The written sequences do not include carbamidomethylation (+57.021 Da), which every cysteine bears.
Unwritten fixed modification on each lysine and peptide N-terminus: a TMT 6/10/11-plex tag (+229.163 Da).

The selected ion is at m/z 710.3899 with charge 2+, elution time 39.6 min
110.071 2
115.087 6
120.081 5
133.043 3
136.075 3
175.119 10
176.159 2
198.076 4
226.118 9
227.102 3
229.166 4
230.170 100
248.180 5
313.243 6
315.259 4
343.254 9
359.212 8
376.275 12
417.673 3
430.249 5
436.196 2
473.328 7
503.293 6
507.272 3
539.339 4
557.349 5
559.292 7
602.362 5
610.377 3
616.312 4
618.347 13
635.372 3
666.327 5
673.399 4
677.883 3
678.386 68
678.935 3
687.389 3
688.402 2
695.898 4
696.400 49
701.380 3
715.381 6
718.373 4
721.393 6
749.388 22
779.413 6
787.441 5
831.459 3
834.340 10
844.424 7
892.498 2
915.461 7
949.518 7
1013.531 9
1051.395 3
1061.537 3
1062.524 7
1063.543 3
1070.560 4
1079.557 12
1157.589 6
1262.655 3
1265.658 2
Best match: IVDEALEM(ox)VR, possible, 50%; something unlisted, possible, 50%
Measured neutral mass: 1418.765 Da
Fragment assignments:
175.119: y1
230.170: whole tag
315.259: a1
343.254: b1
539.339: b3-H2O
557.349: b3
678.386: precursor-CH4SO++
701.380: precursor-H2O++
1013.531: y9-CH4SO

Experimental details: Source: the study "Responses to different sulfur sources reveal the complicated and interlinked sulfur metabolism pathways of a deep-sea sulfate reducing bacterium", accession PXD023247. Sample: Oceanidesulfovibrio marinus. Conditions of this sample: run type: fraction series; strain: CS1; material: cells. Protease used: trypsin. Run on Q Exactive Plus, fragmented with HCD.